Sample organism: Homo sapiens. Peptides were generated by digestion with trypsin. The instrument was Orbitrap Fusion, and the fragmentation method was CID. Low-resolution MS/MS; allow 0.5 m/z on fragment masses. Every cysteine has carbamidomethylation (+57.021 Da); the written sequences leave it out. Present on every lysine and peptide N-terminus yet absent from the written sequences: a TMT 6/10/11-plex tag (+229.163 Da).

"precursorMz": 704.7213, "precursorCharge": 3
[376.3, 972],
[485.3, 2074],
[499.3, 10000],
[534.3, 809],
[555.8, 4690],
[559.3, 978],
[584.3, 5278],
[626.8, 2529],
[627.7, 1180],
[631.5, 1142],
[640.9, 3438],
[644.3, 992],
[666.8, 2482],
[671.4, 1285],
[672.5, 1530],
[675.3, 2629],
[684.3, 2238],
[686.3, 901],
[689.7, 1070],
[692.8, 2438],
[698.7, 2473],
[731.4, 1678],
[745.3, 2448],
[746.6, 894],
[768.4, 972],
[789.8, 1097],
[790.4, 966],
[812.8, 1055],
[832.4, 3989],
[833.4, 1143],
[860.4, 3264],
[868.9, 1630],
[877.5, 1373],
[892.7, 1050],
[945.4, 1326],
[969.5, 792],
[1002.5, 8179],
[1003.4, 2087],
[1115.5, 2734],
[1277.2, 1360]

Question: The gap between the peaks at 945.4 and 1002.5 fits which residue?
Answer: They sit 57.1 apart, and that matches glycine (G) (residue mass 57.0).

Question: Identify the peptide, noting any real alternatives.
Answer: MAVISEHLGLSWAELAR, probability 99%

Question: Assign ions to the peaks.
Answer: b7 2+ = 499.3, b8 2+ = 555.8, y5 = 559.3, b9 2+ = 584.3, y11 2+ = 626.8, b10 2+ = 640.9, b4 = 644.3, b11-H2O 2+ = 675.3, b11 2+ = 684.3, p-H2O 3+ = 698.7, b5 = 731.4, y6 = 745.3, b12-H2O 2+ = 768.4, b13 2+ = 812.8, y7 = 832.4, y7 isotope = 833.4, b6 = 860.4, b14 2+ = 877.5, y8 = 945.4, y9 = 1002.5, y9 isotope = 1003.4, y10 = 1115.5